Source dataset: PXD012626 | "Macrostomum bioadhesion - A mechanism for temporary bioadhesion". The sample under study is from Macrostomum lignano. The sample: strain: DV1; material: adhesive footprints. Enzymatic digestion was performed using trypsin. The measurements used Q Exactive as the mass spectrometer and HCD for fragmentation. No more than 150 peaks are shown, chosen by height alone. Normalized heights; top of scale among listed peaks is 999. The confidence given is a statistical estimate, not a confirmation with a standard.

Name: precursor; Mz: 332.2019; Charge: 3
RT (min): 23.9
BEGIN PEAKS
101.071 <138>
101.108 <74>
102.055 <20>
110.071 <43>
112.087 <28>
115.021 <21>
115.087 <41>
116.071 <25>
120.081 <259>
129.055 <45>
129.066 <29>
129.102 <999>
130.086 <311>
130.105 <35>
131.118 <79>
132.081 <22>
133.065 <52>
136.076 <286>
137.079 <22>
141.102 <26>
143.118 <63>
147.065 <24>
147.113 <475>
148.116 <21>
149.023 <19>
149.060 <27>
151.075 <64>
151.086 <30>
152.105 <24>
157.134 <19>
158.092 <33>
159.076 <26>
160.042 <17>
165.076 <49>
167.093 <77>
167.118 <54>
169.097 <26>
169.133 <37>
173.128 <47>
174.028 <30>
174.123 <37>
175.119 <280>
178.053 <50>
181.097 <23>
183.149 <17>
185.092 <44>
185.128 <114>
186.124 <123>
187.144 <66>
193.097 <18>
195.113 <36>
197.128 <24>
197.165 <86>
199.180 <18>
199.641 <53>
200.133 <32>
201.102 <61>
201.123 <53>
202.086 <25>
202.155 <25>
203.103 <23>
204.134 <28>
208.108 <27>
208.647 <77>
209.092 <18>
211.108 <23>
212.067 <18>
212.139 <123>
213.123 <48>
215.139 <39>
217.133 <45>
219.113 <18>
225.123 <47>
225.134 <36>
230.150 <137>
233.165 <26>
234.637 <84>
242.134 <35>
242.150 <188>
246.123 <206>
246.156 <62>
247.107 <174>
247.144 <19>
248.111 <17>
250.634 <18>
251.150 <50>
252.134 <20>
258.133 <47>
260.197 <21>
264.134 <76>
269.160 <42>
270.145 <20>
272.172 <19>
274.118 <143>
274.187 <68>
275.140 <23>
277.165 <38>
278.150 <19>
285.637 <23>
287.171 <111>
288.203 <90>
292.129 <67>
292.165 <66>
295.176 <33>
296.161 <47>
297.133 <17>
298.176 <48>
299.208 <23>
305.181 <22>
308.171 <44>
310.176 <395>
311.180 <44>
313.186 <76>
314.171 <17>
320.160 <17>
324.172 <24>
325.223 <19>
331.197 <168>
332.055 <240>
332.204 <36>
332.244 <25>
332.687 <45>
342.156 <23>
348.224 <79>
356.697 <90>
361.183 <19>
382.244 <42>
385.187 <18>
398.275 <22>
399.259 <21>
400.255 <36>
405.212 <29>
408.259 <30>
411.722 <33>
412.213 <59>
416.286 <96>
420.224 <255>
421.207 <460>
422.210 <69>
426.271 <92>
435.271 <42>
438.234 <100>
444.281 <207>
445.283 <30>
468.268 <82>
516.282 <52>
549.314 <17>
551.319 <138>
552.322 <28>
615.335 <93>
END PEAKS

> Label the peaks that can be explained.
  101.071 imm Q
  101.108 a1
  129.102 y1-H2O
  130.086 y1-NH3
  130.105 y1-H2O M+1
  136.076 imm Y
  137.079 imm Y M+1
  147.113 y1
  148.116 y1 M+1
  202.155 a2
  211.108 y3-NH3++
  212.139 b2-H2O
  213.123 b2-NH3
  230.150 b2
  292.165 y2-H2O
  310.176 y2
  311.180 y2 M+1
  313.186 b3-H2O
  314.171 b3-NH3
  332.204 prec+++
  405.212 int. LQY
  416.286 a4
  420.224 y3-H2O
  421.207 y3-NH3
  422.210 y3-NH3 M+1
  426.271 b4-H2O
  438.234 y3
  444.281 b4
  445.283 b4 M+1
  551.319 y4
  552.322 y4 M+1

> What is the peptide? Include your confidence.
KTTILQYK (prob. 0.99)

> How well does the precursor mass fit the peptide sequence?
The expected m/z is 332.2026, making the error -2.0 ppm.

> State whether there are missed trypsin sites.
1 left uncut: after K1.